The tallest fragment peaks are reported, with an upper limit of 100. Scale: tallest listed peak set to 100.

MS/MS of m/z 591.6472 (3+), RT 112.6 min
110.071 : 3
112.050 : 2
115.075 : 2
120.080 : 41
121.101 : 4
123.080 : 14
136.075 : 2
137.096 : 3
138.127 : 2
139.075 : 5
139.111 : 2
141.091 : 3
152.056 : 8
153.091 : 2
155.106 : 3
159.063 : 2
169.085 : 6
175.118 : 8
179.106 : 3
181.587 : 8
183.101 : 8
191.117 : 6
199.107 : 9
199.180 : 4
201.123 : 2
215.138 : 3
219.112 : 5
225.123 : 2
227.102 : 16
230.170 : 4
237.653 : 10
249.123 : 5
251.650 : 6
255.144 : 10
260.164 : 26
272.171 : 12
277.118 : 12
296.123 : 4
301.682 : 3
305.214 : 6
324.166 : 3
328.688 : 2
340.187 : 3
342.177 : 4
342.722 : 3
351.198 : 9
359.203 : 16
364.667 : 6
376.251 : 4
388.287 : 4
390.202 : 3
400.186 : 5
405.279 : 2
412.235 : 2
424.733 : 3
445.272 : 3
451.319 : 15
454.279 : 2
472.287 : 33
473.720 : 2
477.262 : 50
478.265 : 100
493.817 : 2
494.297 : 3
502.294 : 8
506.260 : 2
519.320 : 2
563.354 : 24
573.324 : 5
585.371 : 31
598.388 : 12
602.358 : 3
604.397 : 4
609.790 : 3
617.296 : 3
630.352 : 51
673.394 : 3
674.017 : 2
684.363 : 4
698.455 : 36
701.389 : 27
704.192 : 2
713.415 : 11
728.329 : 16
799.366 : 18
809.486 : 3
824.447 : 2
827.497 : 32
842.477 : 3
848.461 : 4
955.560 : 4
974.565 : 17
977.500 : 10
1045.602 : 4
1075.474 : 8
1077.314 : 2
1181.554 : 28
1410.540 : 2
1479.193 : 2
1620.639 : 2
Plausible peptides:
  [+304.2071]-AS[+79.9663]GQAFELILSPR, probability 0.99
PTMs: a TMTpro tag on the N-terminus and phosphorylation on S2 | Chemical formula: C70[13C]7H127N18[15N]2O25P | Share of listed intensity explained: 46% | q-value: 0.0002 | From protein: Stathmin (Stmn1, P54227) | Protein's organism: Mus musculus
Assignments:
120.080 Imm-F
175.118 y1
191.117 AF-CO internal
201.123 LS internal
219.112 AF internal
249.123 FE-CO internal
255.144 y2-NH3
272.171 y2
277.118 FE internal
305.214 whole tag
342.177 y3-NH3
359.203 y3
376.251 b1
390.202 FEL internal
445.272 b2-H3PO4
454.279 y4-H2O
472.287 y4
502.294 b3-H3PO4
585.371 y5
630.352 b4-H3PO4
698.455 y6
701.389 b5-H3PO4
728.329 b4
799.366 b5
809.486 y7-H2O
827.497 y7
848.461 b6-H3PO4
974.565 y8
977.500 b7-H3PO4
1045.602 y9
1075.474 b7

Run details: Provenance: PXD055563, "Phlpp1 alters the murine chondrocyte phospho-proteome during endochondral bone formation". Material from Mus musculus was analysed. The proteins were cleaved with trypsin. The mass spectrometer was Orbitrap Fusion Lumos.